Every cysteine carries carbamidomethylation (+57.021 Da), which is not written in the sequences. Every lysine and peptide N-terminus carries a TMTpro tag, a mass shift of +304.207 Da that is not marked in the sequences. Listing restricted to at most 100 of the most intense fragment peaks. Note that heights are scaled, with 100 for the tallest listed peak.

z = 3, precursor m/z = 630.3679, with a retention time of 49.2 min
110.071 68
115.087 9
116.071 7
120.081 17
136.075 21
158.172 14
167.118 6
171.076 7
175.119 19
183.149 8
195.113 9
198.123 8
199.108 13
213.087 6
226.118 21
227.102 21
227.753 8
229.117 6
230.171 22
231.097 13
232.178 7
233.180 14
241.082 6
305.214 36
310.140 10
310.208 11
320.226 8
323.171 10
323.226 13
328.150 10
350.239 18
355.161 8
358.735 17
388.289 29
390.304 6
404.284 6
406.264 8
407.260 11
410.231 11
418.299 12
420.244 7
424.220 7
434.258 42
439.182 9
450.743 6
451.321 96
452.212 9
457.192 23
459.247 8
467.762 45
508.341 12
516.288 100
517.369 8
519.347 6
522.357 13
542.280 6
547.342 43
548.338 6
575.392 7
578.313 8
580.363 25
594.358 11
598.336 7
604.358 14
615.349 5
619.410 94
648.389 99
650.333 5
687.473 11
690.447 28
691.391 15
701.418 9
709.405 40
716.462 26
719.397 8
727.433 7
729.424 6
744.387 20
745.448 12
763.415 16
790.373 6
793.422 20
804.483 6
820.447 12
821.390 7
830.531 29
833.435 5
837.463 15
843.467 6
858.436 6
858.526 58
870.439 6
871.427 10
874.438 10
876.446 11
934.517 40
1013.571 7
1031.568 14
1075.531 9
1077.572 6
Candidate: ELTPLPPQEEK, probability 0.99
Chemical formula: C73[13C]14H143N15[15N]4O26; Calculated mass: 1888.0803 Da; Precursor mass error: +0.8 ppm; Taxon: Homo sapiens; Precursor neutral mass: 1888.082 Da
Peaks accounted for:
y6 2+ 516.288
b3 648.389
y1 451.321
b5 858.526
y5 2+ 467.762
b2 547.342
b1 434.258
y3 709.405
y5 934.517
whole tag 305.214
a5 830.531
y2 580.363
y4 837.463
y3-H2O 691.391
y6 1031.568
b4 745.448
y4-H2O 2+ 410.231
internal PPQ 323.171
internal PPQE 452.212
y5-NH3 2+ 459.247
internal PQE 355.161
a1 406.264
b4-H2O 727.433
a2 519.347

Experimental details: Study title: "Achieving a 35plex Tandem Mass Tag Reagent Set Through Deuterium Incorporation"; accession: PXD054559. Source species: Homo sapiens. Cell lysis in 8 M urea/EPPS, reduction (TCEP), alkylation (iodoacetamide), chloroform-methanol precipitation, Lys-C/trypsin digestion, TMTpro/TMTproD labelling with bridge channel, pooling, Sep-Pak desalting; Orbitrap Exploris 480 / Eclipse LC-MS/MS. Sample details: material: cells. The proteins had been digested by trypsin. Fragmentation | HCD.